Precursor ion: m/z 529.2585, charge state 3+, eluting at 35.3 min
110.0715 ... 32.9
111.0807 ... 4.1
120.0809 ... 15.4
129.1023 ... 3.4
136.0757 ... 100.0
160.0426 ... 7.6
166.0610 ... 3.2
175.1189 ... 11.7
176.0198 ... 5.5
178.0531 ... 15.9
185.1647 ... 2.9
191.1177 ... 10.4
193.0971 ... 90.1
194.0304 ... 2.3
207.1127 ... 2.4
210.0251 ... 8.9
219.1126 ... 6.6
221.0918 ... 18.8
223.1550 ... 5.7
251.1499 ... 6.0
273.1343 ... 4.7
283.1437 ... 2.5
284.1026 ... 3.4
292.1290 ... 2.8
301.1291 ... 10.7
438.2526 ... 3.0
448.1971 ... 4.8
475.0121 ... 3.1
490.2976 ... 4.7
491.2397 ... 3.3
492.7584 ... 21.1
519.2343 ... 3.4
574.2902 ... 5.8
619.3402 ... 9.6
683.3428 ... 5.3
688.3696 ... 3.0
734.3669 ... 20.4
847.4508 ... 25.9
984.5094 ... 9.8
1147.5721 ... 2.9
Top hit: GYAFYHLDETTIR
How sure: very strong, 99%
Elemental formula: C73H104N18O22 | Precursor error: -2.3 ppm | Explained intensity: 85% | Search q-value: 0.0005 | Stretches of unproven order: G1-Y2, T10-I12
Assignments:
  110.0715 imm. H
  120.0809 imm. F
  136.0757 imm. Y
  175.1189 y1
  191.1177 int(AF-CO)
  193.0971 a2
  219.1126 int(AF)
  221.0918 b2
  223.1550 int(HL-CO)
  251.1499 int(HL)
  273.1343 int(YH-CO)
  292.1290 b3
  301.1291 int(YH)
  448.1971 int(FYH)
  490.2976 y4
  492.7584 y8++
  519.2343 int(AFYH)
  574.2902 y9++
  619.3402 y5
  683.3428 y11++
  734.3669 y6
  847.4508 y7
  984.5094 y8
  1147.5721 y9

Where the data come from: In terms of species, the sample is from Macrostomum lignano. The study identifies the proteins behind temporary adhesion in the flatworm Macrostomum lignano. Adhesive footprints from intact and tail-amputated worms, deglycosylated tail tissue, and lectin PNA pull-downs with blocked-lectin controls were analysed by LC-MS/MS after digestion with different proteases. The sample: strain: DV1; material: adhesive footprints. Peptides were generated by digestion with trypsin. Acquisition details: instrument Q Exactive, fragmentation HCD.